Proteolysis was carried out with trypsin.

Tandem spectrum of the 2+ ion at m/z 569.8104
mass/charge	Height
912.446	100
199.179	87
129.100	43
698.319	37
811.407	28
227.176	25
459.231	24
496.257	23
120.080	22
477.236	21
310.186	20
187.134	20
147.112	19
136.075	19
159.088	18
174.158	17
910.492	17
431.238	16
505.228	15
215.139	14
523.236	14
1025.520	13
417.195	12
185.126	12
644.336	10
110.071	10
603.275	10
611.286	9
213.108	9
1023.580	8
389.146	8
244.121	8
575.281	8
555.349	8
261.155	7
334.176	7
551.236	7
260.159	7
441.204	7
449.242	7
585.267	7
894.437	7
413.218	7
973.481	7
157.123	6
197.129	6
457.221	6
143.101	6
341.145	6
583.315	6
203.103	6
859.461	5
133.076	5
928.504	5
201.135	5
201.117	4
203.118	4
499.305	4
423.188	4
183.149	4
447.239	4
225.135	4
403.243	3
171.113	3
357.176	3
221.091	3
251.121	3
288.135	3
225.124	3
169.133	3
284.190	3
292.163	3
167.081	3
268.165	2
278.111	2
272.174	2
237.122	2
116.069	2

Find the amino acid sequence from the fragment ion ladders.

Since the precursor at m/z 569.8104 has charge 2+, its neutral mass is 1137.606 Da.

For the y series, read from the C-terminus and start from water plus a proton (19.018):
y1 147.112: +128.094 = K
y3 496.257: +349.145 = a gap that fits W + Y (order open)
y4 611.286: +115.029 = D
y5 698.319: +87.033 = S
y6 811.407: +113.088 = L/I
y7 912.446: +101.039 = T
y8 1025.520: +113.074 = L/I
Step from the final y ion to the whole peptide (MH+): 113.09 = L/I

So far the sequence reads LLTLSD{349.145}K, with masses in place of the unread parts. Read L as L or I.

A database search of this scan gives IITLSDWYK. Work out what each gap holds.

349.145 Da is WY, whose residues add up to 349.143.
Peptide mass: 1137.607 Da (calculated).

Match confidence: very strong, 99%
Fragment matches: 147.112 is y1, 496.257 is y3, 611.286 is y4, 698.319 is y5, 811.407 is y6, 912.446 is y7, 1025.520 is y8, 227.176 is b2, 341.145 is y5-NH3^2+, 894.437 is y7-H2O, 199.179 is a2, 197.129 is IT-H2O internal, 215.139 is IT internal, 389.146 is SDW internal, 136.075 is immonium Y